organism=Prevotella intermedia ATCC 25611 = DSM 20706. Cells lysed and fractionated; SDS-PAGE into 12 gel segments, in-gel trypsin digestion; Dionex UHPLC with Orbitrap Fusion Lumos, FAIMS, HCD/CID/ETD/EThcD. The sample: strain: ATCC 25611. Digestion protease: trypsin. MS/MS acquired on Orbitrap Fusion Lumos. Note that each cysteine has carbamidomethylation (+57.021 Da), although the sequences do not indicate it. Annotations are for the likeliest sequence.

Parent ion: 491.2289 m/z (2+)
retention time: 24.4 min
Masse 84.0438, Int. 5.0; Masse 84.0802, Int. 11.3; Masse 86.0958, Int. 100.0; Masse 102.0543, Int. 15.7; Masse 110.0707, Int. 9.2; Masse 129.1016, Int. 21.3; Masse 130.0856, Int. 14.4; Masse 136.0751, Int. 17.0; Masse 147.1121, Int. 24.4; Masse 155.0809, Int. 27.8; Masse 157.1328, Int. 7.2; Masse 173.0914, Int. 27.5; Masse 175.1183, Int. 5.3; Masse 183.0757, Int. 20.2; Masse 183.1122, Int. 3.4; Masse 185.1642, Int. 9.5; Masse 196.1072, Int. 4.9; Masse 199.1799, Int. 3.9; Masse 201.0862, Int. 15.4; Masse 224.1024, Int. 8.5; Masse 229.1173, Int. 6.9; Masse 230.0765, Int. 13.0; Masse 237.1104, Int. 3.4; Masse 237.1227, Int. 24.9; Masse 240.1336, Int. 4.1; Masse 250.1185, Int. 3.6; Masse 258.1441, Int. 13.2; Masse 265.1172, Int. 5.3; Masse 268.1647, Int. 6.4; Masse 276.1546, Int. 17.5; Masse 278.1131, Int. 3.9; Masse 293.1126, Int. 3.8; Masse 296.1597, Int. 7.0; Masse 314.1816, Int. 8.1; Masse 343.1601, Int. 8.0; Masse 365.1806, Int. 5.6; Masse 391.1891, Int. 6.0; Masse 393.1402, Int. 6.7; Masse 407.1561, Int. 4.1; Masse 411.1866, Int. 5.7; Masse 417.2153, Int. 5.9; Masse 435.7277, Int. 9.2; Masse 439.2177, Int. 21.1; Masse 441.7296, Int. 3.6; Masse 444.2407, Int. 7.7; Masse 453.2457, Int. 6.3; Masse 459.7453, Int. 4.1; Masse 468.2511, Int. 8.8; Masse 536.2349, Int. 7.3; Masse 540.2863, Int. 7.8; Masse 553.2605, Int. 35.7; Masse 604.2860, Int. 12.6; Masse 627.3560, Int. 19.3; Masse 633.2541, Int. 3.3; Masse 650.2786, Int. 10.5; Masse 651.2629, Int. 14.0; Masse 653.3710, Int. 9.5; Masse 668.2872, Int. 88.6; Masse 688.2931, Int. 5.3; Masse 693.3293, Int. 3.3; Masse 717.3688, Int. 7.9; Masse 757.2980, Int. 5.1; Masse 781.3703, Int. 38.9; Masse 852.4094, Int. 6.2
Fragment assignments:
| m/z | ion |
|---|---|
| 147.1121 | y1 +K |
| 276.1546 | y2 +E |
| 439.2177 | y3 +Y |
| 553.2605 | y4 +N |
| 668.2872 | y5 +D |
| 781.3703 | y6 +L |
| 391.1891 | y6 2+ |
| 852.4094 | y7 +A |
| 201.0862 | b2 +EA |
| 129.1016 | y1-H2O |
| 130.0856 | y1-NH3 |
| 258.1441 | y2-H2O |
| 536.2349 | y4-NH3 |
| 650.2786 | y5-H2O |
| 651.2629 | y5-NH3 |
| 183.0757 | b2-H2O |
| 296.1597 | b3-H2O |
| 411.1866 | b4-H2O |
| 688.2931 | b6-H2O |
| 102.0543 | a1 |
| 173.0914 | a2 |
| 229.1173 | int. LD |
| 230.0765 | int. DN |
| 250.1185 | int. NY-CO |
| 265.1172 | int. YE-CO |
| 278.1131 | int. NY |
| 293.1126 | int. YE |
| 343.1601 | int. LDN |
| 393.1402 | int. DNY |
| 407.1561 | int. NYE |
| 84.0438 | imm. E-H2O |
| 84.0802 | imm. K-NH3 |
| 86.0958 | imm. L/I |
| 136.0751 | imm. Y |
Putative peptide: EALDNYEK
Estimated confidence: almost certain, 99%
PTMs: none | Theoretical neutral mass: 980.4451 Da | Matched intensity: 71% | Backbone bonds with an ion: 7 of 7 | Species: Prevotella intermedia | Order not fixed by the main ion series: none